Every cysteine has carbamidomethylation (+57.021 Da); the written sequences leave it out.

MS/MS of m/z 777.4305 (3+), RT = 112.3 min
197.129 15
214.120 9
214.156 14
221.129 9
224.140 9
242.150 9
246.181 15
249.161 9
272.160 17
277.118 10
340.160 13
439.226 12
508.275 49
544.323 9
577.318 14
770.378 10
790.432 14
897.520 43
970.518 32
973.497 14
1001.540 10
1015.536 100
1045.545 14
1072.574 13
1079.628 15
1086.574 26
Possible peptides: {"TGIIKPGMVVTFAPQNVTTEVK": 0.90}
Modified residues: none | Molecular formula: C105H176N26O31S | Intensity explained: 65% | Bonds covered: 7 of 21 | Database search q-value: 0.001 | Source protein: Elongation factor 1-alpha (eef-1A.1, P53013) | Order not shown by the fragments: T1-I3, I4-V9, V10-F12, P14-Q15, N16-V17, T18-E20, V21-K22
Ion assignments: 1015.536 = y9, 508.275 = y9^2+, 897.520 = b9, 1086.574 = y10, 272.160 = b3, 246.181 = y2, 1079.628 = b11-H2O, 790.432 = y7, 577.318 = y5, 340.160 = int. PQN, 439.226 = int. PQNV, 214.120 = int. NV

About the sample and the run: Sample organism: Caenorhabditis elegans. The sample: material: whole animals, neuronal proteins labelled by TurboID; genotype: pkc-1(nj3) loss of function; pan-neuronal TurboID; time: young adult; extract: streptavidin-enriched proteins, total peptides. Enzyme: trypsin. Note that the data were acquired on Q Exactive HF with HCD fragmentation.